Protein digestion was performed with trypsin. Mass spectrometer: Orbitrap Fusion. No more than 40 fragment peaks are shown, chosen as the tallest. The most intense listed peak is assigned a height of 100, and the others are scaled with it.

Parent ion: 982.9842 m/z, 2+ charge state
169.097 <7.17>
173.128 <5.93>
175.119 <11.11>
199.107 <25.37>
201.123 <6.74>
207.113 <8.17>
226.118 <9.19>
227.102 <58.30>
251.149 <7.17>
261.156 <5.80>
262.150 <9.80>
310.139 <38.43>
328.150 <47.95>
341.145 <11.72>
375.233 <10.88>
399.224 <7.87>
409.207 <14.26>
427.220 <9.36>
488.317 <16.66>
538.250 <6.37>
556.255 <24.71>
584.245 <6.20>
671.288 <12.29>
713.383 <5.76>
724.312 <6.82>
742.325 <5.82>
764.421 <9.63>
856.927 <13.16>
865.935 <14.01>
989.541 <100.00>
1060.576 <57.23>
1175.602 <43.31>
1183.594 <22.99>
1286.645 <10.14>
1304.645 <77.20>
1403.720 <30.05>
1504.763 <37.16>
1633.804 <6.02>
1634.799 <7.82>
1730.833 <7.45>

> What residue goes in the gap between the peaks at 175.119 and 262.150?
The separation is 87.031, consistent with serine (S) at residue mass 87.032.

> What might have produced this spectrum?
  YAPETVEDAPQFELLSR (0.99)

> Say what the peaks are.
989.541: y8+
1304.645: y11+
227.102: internal-PE
1060.576: y9+
328.150: internal-PET
1175.602: y10+
310.139: internal-PET-H2O
1504.763: y13+
1403.720: y12+
199.107: internal-PE-CO
488.317: y4+
865.935: y15++
856.927: y15-H2O++
671.288: internal-PETVED
175.119: y1+
375.233: y3+
1286.645: y11-H2O+
262.150: y2+
427.220: internal-PETV
226.118: internal-PQ
207.113: a2+
1634.799: y14+ M+1
169.097: internal-AP
201.123: internal-TV
1633.804: y14+
173.128: internal-TV-CO